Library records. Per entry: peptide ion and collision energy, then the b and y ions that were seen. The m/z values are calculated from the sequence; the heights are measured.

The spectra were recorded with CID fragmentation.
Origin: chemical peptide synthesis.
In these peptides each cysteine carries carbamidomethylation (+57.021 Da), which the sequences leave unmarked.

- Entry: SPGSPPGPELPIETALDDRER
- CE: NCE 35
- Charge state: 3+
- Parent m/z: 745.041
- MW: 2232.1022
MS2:
329.146 [8] (b4)
827.426 [5] (y14^2)
855.936 [16] (y15^2)
904.463 [39] (y16^2)
952.989 [100] (y17^2)
996.505 [5] (y18^2)
1025.016 [13] (y19^2)

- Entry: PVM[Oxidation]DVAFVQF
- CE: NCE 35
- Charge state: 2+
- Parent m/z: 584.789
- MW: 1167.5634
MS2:
166.086 [3] (y1)
294.145 [33] (y2)
344.164 [2] (b3)
393.213 [34] (y3)
459.191 [2] (b4)
540.282 [73] (y4)
558.259 [57] (b5)
611.319 [48] (y5)
629.296 [100] (b6)
710.387 [1] (y6)
776.365 [91] (b7)
825.414 [2] (y7)
875.433 [68] (b8)
1003.492 [33] (b9)

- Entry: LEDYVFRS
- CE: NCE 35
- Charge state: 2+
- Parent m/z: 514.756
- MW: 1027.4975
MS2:
243.134 [28] (b2)
262.151 [6] (y2)
358.161 [17] (b3)
409.219 [37] (y3)
458.214 [2] (y7^2)
462.235 [43] (b7^2)
508.288 [14] (y4)
521.224 [2] (b4)
620.293 [13] (b5)
671.351 [19] (y5)
767.361 [4] (b6)
786.378 [100] (y6)
915.421 [7] (y7)
923.462 [2] (b7)

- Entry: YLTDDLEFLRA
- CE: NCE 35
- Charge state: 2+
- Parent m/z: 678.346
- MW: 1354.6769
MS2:
246.156 [23] (y2)
277.155 [30] (b2)
359.240 [13] (y3)
378.202 [9] (b3)
432.235 [1] (y7^2)
493.229 [5] (b4)
506.309 [35] (y4)
540.272 [11] (y9^2)
608.256 [15] (b5)
633.822 [83] (b10^2)
635.351 [40] (y5)
721.340 [11] (b6)
748.435 [25] (y6)
850.383 [16] (b7)
863.462 [17] (y7)
978.489 [14] (y8)
997.451 [13] (b8)
1079.537 [100] (y9)
1110.535 [18] (b9)

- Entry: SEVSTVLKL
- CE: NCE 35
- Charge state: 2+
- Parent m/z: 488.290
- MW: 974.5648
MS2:
217.082 [67] (b2)
260.197 [33] (y2)
316.150 [26] (b3)
373.281 [17] (y3)
380.252 [6] (y7^2)
403.182 [5] (b4)
422.742 [98] (b8^2)
444.774 [2] (y8^2)
472.349 [11] (y4)
504.230 [3] (b5)
573.397 [12] (y5)
603.298 [20] (b6)
660.429 [67] (y6)
716.383 [55] (b7)
759.497 [100] (y7)
844.477 [54] (b8)

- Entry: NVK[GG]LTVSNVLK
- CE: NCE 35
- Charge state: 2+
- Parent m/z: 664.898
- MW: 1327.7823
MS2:
214.119 [2] (b2)
260.197 [6] (y2)
359.265 [2] (y3)
380.732 [2] (y7^2)
456.257 [37] (b3)
473.308 [10] (y4)
485.769 [2] (b8^2)
535.304 [4] (b9^2)
558.343 [100] (y9^2)
560.340 [34] (y5)
569.341 [19] (b4)
607.877 [46] (y10^2)
659.409 [5] (y6)
760.456 [58] (y7)
769.457 [13] (b6)
856.489 [7] (b7)
873.540 [67] (y8)
970.532 [2] (b8)
1069.600 [6] (b9)
1115.678 [23] (y9)
1182.684 [10] (b10)